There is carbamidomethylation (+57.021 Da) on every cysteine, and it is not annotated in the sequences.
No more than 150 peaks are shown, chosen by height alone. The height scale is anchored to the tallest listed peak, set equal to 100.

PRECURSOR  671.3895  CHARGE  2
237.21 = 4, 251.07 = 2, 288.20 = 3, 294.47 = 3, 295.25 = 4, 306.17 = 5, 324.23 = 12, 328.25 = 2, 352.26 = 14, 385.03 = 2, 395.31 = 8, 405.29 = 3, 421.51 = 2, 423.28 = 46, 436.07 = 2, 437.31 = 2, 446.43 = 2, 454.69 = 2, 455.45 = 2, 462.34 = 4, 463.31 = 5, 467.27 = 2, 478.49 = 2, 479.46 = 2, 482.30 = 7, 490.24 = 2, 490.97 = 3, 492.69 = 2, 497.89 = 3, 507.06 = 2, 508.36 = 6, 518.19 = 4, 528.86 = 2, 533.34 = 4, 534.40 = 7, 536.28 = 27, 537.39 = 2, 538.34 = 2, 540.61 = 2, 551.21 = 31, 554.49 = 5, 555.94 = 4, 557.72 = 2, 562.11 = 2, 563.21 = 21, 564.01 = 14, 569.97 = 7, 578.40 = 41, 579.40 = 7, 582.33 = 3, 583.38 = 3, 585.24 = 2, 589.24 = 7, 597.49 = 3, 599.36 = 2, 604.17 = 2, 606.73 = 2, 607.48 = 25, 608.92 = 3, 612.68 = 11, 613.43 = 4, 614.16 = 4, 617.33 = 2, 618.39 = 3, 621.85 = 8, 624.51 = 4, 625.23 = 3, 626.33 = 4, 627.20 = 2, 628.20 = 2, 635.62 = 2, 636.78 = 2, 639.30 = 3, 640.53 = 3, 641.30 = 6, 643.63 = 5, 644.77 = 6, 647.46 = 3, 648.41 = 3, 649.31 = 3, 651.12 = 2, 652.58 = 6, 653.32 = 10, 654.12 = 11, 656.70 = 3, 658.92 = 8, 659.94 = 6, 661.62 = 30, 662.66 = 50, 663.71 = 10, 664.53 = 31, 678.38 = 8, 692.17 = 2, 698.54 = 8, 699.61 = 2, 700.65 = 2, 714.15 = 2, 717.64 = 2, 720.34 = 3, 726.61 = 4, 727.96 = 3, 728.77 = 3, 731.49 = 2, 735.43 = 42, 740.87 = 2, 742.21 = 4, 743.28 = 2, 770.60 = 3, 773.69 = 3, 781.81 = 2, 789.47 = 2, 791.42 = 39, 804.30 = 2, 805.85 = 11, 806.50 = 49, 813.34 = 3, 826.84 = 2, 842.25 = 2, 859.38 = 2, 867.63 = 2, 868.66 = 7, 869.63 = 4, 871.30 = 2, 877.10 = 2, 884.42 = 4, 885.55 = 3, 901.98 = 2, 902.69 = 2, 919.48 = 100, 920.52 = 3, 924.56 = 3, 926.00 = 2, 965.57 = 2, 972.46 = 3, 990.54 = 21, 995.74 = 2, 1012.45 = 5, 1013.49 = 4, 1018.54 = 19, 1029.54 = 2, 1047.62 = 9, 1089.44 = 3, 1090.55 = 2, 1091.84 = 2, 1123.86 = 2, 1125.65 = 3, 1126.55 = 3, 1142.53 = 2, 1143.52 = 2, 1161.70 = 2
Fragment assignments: y2 = 295.25 | y3 = 352.26 | y5 = 551.21 | y6 = 664.53 | y7 = 735.43 | y8 = 806.50 | y9 = 919.48 | y10 = 1018.54 | y11(2+) = 578.40 | y12(2+) = 621.85 | b3 = 324.23 | b5 = 536.28 | b6 = 607.48 | b7 = 678.38 | b8 = 791.42 | b10 = 990.54 | b11 = 1047.62 | b12 = 1161.70 | b3-18 = 306.17 | a5 = 508.36 | y4 or b4 = 423.28 | precursor-18(2+) = 662.66 | b5+i = 537.39 | y9+i = 920.52
Peptide call: VSHVLAALQAGNR[Label:13C(6)]
ID confidence: confident
Modified residues: a heavy SILAC label on R13
Formula: C51[13C]6H98N20O17
Theoretical neutral mass: 1340.7620 Da
Matched intensity: 55%
Backbone bonds with an ion: 11 of 12

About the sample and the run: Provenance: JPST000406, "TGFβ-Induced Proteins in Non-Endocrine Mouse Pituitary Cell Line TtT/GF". Organism: Mus musculus. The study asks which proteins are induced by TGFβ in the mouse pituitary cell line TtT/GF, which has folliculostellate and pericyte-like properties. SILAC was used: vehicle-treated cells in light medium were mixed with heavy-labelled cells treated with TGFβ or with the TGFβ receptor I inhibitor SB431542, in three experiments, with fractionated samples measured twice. The sample: strain: TtT/GF; material: cultured cells; silac mix: vehicle (light) and TGFβ (heavy); fraction: fraction 24. Enzymatic digestion was performed using trypsin. The measurements were made on LTQ Orbitrap. Fragment m/z values are accurate only to about 0.5.